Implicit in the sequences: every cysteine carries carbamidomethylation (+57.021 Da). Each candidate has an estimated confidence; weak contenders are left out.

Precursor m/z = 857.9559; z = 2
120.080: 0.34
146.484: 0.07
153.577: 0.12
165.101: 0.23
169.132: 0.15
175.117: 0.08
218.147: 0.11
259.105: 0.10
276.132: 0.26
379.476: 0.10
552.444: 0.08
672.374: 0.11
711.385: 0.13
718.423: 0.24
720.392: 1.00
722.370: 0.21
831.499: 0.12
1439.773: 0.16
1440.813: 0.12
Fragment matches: y2 +AK (218.147), y7 (718.423), y8 +L (831.499), y14 (1439.773), y14 2+ (720.392), b2 +FQ (276.132), y14-H2O 2+ (711.385), b2-NH3 (259.105), immonium F (120.080)
Candidates, best first: {"FQPPVGEELPAKGFAK": "strong"}
Formula: C81H123N19O22; Calculated mass: 1713.9090 Da; Mass error: -6.9 ppm; Explained intensity: 66%; Bonds covered: 4 of 15; Protein match: Aconitate hydratase A (acnA, A0A0K2G845); Position in protein: 495-510; Protein's organism: Nitrospira moscoviensis; Precursor neutral mass: 1713.897 Da; Stretches of unproven order: F1-Q2, P3-E8, P10-F14, A15-K16

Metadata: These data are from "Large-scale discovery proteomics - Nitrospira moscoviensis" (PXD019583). This one is from Nitrospira moscoviensis. The sample: run type: fraction series; strain: M-1; genome: NZ_CP011801.1; material: cells; medium: NOB mineral salts medium with nitrite; setting: membrane bioreactor, steady state; extract: soluble protein fraction, high pH reversed-phase fractionated; fraction: high pH fraction 5. Enzyme: trypsin. Spectrometer: Q Exactive.